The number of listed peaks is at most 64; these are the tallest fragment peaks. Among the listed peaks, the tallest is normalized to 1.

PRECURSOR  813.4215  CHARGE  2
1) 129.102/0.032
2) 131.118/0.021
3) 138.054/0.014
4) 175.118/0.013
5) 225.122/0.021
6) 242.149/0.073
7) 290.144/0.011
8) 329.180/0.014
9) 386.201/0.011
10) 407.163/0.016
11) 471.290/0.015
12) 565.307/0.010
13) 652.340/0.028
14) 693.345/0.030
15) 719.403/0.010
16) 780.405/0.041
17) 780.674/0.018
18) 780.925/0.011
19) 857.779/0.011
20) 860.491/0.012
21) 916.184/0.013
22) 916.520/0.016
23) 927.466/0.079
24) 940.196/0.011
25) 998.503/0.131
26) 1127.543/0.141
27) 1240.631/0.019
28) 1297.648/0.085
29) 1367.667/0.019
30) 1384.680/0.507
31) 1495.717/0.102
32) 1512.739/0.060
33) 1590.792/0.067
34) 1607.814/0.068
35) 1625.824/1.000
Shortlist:
#1 IQSGLEAFQSFKDR (99%)
Calculated monoisotopic mass: 1624.8209 Da
Precursor error: +4.6 ppm
Explained intensity: 84%
Bond coverage: 11 of 13
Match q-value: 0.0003
Protein's organism: Bos taurus
Observed mass: 1624.828 Da
Order taken from the database: F8-Q9, F11-K12
Annotated peaks: 175.118 is y(1), 290.144 is y(2), 565.307 is y(4), 652.340 is y(5), 927.466 is y(7), 998.503 is y(8), 1127.543 is y(9), 1240.631 is y(10), 1297.648 is y(11), 1384.680 is y(12), 1512.739 is y(13), 242.149 is b(2), 329.180 is b(3), 386.201 is b(4), 1495.717 is y(13)-NH3, 225.122 is b(2)-NH3, 1625.824 is p

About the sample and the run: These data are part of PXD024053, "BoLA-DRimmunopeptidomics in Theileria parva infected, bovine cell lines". Taxonomy: Bos taurus. Cell lysis, BoLA-I depletion then BoLA-DR immunoaffinity capture (ILA-21), acid elution, RP-HPLC fractionation with odd/even pooling; nanoLC-MS/MS on PepMap C18, HCD top20 on Orbitrap Fusion Lumos or Q Exactive HF-X. The samples were not digested with a protease.